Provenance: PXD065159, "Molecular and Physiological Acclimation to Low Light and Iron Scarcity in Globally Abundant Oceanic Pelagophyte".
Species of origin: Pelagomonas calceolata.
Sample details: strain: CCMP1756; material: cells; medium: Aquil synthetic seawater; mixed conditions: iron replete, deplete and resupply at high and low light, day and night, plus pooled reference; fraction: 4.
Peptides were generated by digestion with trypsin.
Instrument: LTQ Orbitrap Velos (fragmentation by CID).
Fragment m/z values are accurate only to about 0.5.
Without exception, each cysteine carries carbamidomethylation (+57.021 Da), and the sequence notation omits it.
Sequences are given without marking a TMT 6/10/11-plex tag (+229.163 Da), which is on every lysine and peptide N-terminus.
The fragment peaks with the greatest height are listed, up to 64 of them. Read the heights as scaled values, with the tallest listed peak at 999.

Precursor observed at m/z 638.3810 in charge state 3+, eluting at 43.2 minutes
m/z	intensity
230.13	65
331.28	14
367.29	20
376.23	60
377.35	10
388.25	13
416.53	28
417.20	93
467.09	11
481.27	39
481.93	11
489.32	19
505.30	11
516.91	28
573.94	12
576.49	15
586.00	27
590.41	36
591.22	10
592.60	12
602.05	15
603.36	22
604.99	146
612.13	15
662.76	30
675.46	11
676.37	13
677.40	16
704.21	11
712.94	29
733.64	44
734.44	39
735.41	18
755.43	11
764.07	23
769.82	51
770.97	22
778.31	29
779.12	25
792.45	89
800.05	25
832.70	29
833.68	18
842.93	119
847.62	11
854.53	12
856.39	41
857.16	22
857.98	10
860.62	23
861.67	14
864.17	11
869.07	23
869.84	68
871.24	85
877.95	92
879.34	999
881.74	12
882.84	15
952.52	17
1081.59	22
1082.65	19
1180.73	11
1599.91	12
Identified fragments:
376.23  y1
733.64  y2
367.29  y2++
832.70  y3
417.20  y3++
516.91  y5++
662.76  y8++
712.94  y9++
792.45  y11++
952.52  b8
1081.59  b9
769.82  b11++
377.35  y1 13C
833.68  y3 13C
1082.65  b9 13C
Best hit: TGTTSGFAEVKK
Certainty: firm
Alternatives: none in contention
Modified residues: only the fixed ones | Formula: C77[13C]12H148N17[15N]3O25 | Calculated monoisotopic mass: 1912.1238 Da | Backbone bonds with an ion: 8 of 11 | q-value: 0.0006 | Order not fixed by the main ion series: G2-T3, S5-F7